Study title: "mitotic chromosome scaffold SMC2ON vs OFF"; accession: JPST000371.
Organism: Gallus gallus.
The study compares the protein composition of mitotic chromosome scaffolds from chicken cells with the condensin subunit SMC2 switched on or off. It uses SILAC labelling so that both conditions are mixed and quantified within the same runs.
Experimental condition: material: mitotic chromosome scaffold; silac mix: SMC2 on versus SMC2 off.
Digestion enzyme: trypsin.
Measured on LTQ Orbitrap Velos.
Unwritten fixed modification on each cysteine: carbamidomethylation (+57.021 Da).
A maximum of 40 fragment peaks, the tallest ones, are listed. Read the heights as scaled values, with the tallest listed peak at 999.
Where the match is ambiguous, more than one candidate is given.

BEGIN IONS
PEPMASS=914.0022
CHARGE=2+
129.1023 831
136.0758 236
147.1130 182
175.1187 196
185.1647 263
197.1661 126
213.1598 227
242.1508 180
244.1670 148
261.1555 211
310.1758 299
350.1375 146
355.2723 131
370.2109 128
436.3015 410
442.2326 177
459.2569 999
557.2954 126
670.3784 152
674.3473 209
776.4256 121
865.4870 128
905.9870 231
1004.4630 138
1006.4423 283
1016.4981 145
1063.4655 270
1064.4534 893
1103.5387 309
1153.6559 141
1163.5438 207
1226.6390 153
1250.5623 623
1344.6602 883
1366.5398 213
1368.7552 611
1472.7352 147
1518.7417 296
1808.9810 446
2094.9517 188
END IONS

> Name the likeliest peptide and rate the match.
KLIQGALSNLDSQPTNK (99%)

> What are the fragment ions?
  129.1023 y1-H2O
  147.1130 y1
  242.1508 internal-GAL
  261.1555 y2
  355.2723 b3
  370.2109 internal-IQGA
  442.2326 y4-NH3
  459.2569 y4
  674.3473 y6
  1016.4981 y9
  1103.5387 y10
  1153.6559 b11
  1344.6602 y13
  1368.7552 b13
  1472.7352 y14

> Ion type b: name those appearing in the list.
b3, b11 and b13.

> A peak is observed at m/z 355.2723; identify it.
m/z 355.2723 represents b3, namely the first 3 residues (KLI), charge 1+.

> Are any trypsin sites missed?
Yes: after K1 (1 in all).

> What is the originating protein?
Nucleolar protein 8 (NOL8, A0A8V1A7W3), residues 800 to 816.